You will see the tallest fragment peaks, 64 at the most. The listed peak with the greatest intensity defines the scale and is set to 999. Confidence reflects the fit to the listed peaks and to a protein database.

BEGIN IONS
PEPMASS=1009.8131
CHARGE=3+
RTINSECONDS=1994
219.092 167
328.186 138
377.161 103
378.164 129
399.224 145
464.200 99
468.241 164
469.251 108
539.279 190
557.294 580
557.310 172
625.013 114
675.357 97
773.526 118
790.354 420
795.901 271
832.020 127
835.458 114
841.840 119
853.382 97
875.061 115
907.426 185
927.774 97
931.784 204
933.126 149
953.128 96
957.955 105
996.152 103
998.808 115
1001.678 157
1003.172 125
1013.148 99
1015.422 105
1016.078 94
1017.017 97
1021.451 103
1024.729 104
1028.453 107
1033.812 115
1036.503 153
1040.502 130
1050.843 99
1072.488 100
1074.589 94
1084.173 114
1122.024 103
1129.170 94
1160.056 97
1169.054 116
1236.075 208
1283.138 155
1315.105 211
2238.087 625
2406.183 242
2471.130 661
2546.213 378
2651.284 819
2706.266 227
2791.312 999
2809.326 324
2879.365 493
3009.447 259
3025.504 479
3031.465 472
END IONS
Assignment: EVVASAPPHQAFLDQYC(cam)RPAPASASSAAE
Certainty: 90%
Modifications: carbamidomethylation on C17 | Elemental formula: C131H199N37O44S | Bonds covered: 9 of 28 | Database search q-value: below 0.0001 | From protein: Tryptophan halogenase superfamily protein (CCNA_01022, A0A0H3C6Y9) | Position in protein: 482-510 | Organism: Caulobacter vibrioides | Measured neutral mass: 3026.417 Da | Order not shown by the fragments: E1-V3, S5-A6, P7-Q15, Y16-A20, P21-A22, S23-A24, S26-A27, A28-E29
Ions assigned:
2791.312  b27-H2O
2651.284  b25
2471.130  y23
2238.087  b20
557.294  b6
790.354  y9
2546.213  b24-H2O
2809.326  b27
795.901  b15 2+
2406.183  b22
1315.105  y25 2+
1236.075  y23 2+
539.279  b6-H2O
468.241  b5-H2O
399.224  b4
328.186  b3
377.161  y4
464.200  y5

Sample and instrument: The sample is from Caulobacter vibrioides NA1000. Conditions of this sample: strain: NA1000; material: whole cells. The protease here was trypsin. Acquired on timsTOF Pro.